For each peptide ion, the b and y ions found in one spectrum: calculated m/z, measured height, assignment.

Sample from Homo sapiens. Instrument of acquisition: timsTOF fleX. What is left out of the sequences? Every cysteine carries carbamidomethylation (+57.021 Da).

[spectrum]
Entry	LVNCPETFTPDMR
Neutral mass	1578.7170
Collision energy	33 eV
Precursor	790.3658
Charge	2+
No.          mz           I(rel)       annotation
1            327.203      82           b3
2            487.233      66           b4
3            518.239      59           y4
4            584.286      93           b5
5            619.287      100          y5
6            766.355      53           y6
7            867.403      22           y7
8            961.445      30           b8
9            996.445      38           y8
10           1062.492     67           b9
11           1093.498     59           y9
12           1253.529     11           y10
13           1274.572     34           b11
14           1367.572     41           y11

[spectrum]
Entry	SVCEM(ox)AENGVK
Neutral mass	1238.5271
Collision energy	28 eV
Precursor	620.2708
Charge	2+
No.          mz           I(rel)       annotation
1            347.138      100          b3
2            476.181      32           b4
3            546.288      90           y5
4            617.325      96           y6
5            623.216      79           b5
6            764.361      69           y7
7            893.403      69           y8
8            937.339      15           b8
9            1053.434     78           y9
10           1093.429     81           b10

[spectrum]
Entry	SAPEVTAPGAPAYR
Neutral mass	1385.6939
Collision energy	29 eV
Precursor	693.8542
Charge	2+
No.          mz           I(rel)       annotation
1            484.240      74           b5
2            506.272      12           y4
3            577.309      58           y5
4            585.288      14           b6
5            656.325      67           b7
6            731.383      100          y7
7            802.421      79           y8
8            903.468      53           y9
9            1002.537     59           y10
10           1131.579     32           y11
11           1228.632     29           y12

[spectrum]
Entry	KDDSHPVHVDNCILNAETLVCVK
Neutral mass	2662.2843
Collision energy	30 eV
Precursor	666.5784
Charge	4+
No.          mz           I(rel)       annotation
1            406.212      65           y3
2            460.250      48           y8²⁺
3            505.280      37           y4
4            583.247      43           b5
5            618.364      100          y5
6            622.786      54           b11²⁺
7            680.300      66           b6
8            702.802      67           b12²⁺
9            719.412      59           y6
10           759.344      70           b13²⁺
11           779.368      34           b7
12           815.886      48           b14²⁺
13           848.455      89           y7
14           872.907      34           b15²⁺
15           908.426      19           b16²⁺
16           916.427      39           b8
17           919.492      78           y8
18           972.947      34           b17²⁺
19           1015.496     34           b9
20           1023.471     34           b18²⁺
21           1033.535     41           y9
22           1129.547     11           b20²⁺
23           1146.619     9            y10
24           1244.565     9            b11

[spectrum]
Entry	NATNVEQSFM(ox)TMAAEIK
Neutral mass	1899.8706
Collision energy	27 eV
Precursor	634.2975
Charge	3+
No.          mz           I(rel)       annotation
1            389.239      100          y3
2            500.246      52           b5
3            531.314      57           y5
4            636.802      55           y11²⁺
5            662.354      33           y6
6            757.348      29           b7
7            763.402      37           y7
8            910.437      37           y8
9            1057.506     25           y9
10           1138.483     34           b10
11           1144.538     43           y10

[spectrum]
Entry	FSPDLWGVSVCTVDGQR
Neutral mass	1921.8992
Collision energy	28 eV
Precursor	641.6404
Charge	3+
No.          mz           I(rel)       annotation
1            360.199      50           y3
2            418.190      100          y7²⁺
3            475.226      60           y4
4            560.271      54           b5
5            560.774      45           y10²⁺
6            574.294      19           y5
7            589.285      85           y11²⁺
8            675.342      32           y6
9            682.325      47           y12²⁺
10           746.351      36           b6
11           803.372      55           b7
12           835.373      98           y7
13           844.907      42           y15²⁺
14           902.441      24           b8
15           934.441      28           y8
16           989.473      22           b9
17           1021.473     57           y9

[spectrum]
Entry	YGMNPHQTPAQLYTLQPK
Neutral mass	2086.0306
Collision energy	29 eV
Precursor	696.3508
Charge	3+
No.          mz           I(rel)       annotation
1            465.200      100          b8²⁺
2            485.308      14           y4
3            579.830      52           y10²⁺
4            586.356      20           y5
5            613.275      38           b11²⁺
6            630.353      33           y11²⁺
7            669.817      33           b12²⁺
8            694.383      41           y12²⁺
9            700.287      70           b6
10           749.419      48           y6
11           762.912      78           y13²⁺
12           801.872      33           b14²⁺
13           811.438      53           y14²⁺
14           862.503      30           y7
15           929.393      33           b8
16           933.980      30           y16²⁺
17           962.491      43           y17²⁺
18           990.562      55           y8
19           1097.483     43           b10
20           1158.652     25           y10
21           1225.542     28           b11

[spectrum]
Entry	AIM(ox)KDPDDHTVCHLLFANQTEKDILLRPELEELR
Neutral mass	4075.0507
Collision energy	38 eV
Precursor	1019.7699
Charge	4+
No.          mz           I(rel)       annotation
1            417.246      69           y3
2            575.286      29           b5
3            700.303      76           b12²⁺
4            990.969      85           b17²⁺
5            1048.571     57           y17²⁺
6            1157.624     76           y19²⁺
7            1214.166     100          y20²⁺
8            1267.737     13           y10